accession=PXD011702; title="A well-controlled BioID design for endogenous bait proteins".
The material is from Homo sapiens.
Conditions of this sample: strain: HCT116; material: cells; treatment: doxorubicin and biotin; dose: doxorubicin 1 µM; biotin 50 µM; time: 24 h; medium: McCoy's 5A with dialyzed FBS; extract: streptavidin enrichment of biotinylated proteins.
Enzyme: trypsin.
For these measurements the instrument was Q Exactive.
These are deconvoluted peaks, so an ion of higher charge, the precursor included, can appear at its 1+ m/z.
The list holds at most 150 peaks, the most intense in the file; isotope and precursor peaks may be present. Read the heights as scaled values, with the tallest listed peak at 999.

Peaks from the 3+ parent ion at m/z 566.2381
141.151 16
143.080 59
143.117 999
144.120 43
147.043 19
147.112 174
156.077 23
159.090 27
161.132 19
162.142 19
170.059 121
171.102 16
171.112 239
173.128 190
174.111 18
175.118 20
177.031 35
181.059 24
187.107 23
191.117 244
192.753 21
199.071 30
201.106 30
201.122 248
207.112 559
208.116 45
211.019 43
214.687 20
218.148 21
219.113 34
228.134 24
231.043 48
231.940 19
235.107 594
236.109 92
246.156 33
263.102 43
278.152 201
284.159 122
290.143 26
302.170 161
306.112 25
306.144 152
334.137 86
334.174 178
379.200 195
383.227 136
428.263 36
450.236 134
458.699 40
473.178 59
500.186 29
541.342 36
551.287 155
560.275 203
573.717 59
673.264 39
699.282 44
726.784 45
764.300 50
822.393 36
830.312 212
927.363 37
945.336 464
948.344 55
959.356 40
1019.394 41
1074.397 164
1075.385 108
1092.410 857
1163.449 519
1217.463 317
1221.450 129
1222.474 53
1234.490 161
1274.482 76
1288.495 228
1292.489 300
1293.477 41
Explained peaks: y1 (147.112), y2 (278.152), y3 (379.200), y4 (450.236), y5 (551.287), y6 (959.356), y7 (1074.397), y8 (1221.450), y9 (1292.489), b2 (171.112), b3 (334.174), y9-H2O (1274.482), y10-H2O++ (673.264), a2 (143.117), internal YAA (306.144), internal AFD (334.137), a2 isotope (144.120)
Sequences that fit:
#1 GLYAAFDC[Glutathione]TATMK - highly likely, 90%
Molecular formula: C71H109N17O25S3 | Calculated mass: 1695.6943 Da | Precursor error: -1.1 ppm | Intensity explained: 32% | Bonds covered: 11 of 12 | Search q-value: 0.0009 | From protein: Pyruvate carboxylase, mitochondrial (PC, P11498) | Position in protein: 843-855 | Neutral mass: 1695.692 Da | Residues the ladder does not order: G1-L2